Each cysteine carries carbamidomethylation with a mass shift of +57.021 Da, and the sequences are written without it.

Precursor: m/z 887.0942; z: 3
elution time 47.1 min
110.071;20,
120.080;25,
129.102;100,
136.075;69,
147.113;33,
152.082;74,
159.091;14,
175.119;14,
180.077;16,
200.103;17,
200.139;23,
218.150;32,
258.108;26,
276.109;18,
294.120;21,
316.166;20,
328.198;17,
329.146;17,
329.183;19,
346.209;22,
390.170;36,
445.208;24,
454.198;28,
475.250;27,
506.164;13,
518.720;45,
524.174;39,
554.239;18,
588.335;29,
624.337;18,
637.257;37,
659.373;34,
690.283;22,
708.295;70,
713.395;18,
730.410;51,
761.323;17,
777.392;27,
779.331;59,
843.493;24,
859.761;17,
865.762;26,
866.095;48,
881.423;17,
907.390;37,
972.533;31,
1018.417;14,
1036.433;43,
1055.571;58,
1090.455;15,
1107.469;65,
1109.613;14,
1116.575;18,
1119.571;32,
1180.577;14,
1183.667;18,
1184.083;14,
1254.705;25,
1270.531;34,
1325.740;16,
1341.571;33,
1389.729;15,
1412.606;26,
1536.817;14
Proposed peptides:
#1 [Formyl]-HNDEIAAQEAYAAKM[Oxidation]ELAALEQAK (confidence 85%)
Elemental formula: C113H179N31O41S
Cleavages seen: 20 of 23
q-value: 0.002
Residues whose order the peaks leave open: H1-E4
Peak annotations: 110.071 immonium H, 129.102 y1-H2O, 136.075 immonium Y, 147.113 y1, 200.103 internal-AQ, 200.139 y2-H2O, 218.150 y2, 258.108 internal-QE, 328.198 y3-H2O, 329.146 internal-AQE, 329.183 y3-NH3, 346.209 y3, 390.170 b7²⁺, 454.198 b8²⁺, 475.250 y4, 506.164 b4-H2O, 518.720 b9²⁺, 524.174 b4, 554.239 b10²⁺, 588.335 y5, 624.337 y11²⁺, 637.257 b5, 659.373 y6, 690.283 b6-H2O, 708.295 b6, 730.410 y7, 761.323 b7-H2O, 779.331 b7, 843.493 y8, 865.762 p-CH4SO³⁺, 866.095 p-CH4SO³⁺ M+1, 881.423 p-NH3³⁺, 907.390 b8, 972.533 y9, 1018.417 b9-H2O, 1036.433 b9, 1055.571 y10-CH4SO, 1107.469 b10, 1119.571 y10, 1183.667 y11-CH4SO, 1254.705 y12-CH4SO, 1270.531 b11, 1325.740 y13-CH4SO, 1341.571 b12, 1389.729 y13, 1412.606 b13

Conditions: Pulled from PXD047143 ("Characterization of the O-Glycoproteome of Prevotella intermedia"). Organism of origin: Prevotella intermedia ATCC 25611 = DSM 20706. Digestion enzyme: trypsin. What were the spectra measured on? Orbitrap Fusion Lumos.